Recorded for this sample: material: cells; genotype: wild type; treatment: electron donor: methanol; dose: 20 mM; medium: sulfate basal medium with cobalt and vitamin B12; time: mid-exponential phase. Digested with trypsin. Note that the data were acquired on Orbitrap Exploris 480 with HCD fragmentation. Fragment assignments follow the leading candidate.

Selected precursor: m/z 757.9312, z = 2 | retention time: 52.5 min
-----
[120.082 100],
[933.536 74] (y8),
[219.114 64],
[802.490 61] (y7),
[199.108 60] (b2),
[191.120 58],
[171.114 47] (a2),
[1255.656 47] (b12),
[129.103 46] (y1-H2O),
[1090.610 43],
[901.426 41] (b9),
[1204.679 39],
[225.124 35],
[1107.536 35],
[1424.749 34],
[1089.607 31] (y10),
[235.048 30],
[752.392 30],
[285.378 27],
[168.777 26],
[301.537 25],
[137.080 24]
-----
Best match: TPLNGVMGMLQLLK, 90%
Mods: none
Molecular formula: C67H119N17O18S2
Monoisotopic mass: 1513.8360 Da
Explained intensity: 42%
Bond coverage: 6 of 13
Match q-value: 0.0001
From protein: Sensory/regulatory protein RpfC (C3Y92_04155, A0A4P6HHJ7)
Position in protein: 355-368
Residues whose order the peaks leave open: T1-P2, L3-N4, G5-V6, G8-M9, L10-L12, L13-K14